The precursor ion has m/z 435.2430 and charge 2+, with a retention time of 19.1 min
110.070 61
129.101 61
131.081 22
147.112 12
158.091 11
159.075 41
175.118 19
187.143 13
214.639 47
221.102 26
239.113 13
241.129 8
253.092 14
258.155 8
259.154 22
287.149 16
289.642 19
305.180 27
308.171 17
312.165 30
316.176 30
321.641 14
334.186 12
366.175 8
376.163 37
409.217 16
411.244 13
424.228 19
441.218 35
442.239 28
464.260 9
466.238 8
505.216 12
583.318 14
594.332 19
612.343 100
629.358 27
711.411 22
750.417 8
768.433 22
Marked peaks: y1 (147.112) | y3 (305.180) | y4 (442.239) | y6 (612.343) | y7 (711.411) | y8 (768.433) | b2 (159.075) | y1-H2O (129.101) | y4-H2O (424.228) | y6-H2O (594.332) | y8-H2O (750.417) | a2 (131.081) | internal HT-H2O (221.102) | internal HT (239.113) | internal GLH (308.171) | internal GLHT (409.217) | H immonium (110.070)
Candidate: TGVGLHTGK
Assignment confidence: 0.99
Mods: none
Formula: C37H64N12O12
Precursor error: -6.0 ppm
Intensity explained: 55%
Bond coverage: 6 of 8
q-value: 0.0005
Protein match: Multifunctional fusion protein (fabZ, A5FFU1)
Position in protein: 17-25
Measured neutral mass: 868.471 Da

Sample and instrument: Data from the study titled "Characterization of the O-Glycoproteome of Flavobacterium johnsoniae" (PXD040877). organism=Flavobacterium johnsoniae UW101. Recorded for this sample: strain: UW101; material: soluble fraction; extract: SDS-PAGE gel bands, trypsin digest. Digestion was done with trypsin. The measurements were made on Orbitrap Fusion Lumos.